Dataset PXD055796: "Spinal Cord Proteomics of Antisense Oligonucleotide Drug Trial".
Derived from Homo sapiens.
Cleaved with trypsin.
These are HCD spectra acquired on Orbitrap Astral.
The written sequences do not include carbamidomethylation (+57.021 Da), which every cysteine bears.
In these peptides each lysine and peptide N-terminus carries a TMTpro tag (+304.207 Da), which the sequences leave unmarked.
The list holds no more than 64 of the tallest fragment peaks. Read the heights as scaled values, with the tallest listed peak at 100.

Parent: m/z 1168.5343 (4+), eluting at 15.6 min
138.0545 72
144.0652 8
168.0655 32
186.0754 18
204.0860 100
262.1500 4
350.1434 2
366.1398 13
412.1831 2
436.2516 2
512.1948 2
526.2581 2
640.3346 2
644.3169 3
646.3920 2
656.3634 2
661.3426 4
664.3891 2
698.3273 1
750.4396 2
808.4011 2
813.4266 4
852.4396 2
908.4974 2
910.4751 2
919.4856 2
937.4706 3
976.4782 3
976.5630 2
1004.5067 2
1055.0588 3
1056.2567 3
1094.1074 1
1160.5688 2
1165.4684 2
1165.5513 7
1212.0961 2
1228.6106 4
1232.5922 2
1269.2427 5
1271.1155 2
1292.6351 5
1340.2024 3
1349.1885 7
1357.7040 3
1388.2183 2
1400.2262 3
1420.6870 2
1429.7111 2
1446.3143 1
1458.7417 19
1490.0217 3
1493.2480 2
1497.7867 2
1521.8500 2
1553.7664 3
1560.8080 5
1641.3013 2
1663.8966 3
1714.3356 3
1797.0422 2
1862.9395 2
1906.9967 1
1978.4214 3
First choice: MLNTSSLLEQLNEQFNWVSR with an N-glycan of about 1956 Da, composition not settled, taking the precursor as the M+2 isotope peak
Estimated probability: 0.90
Lower-ranked matches: none close
Observed mass: 4670.108 Da
Peak annotations: HexNAc fragment oxonium (138.0545); HexNAc fragment oxonium (144.0652); HexNAc-2H2O oxonium (168.0655); HexNAc-H2O oxonium (186.0754); HexNAc oxonium (204.0860); y_2 (262.1500); HexHexNAc oxonium (366.1398); b_1 (436.2516); HexHexNAcFuc oxonium (512.1948); y_5-NH3 (644.3169); y_5 (661.3426); y_6 (808.4011); y_10 (1292.6351); y_11 (1420.6870); Y1^2+ (1458.7417); Y3^2+ (1641.3013); y_15 (1862.9395)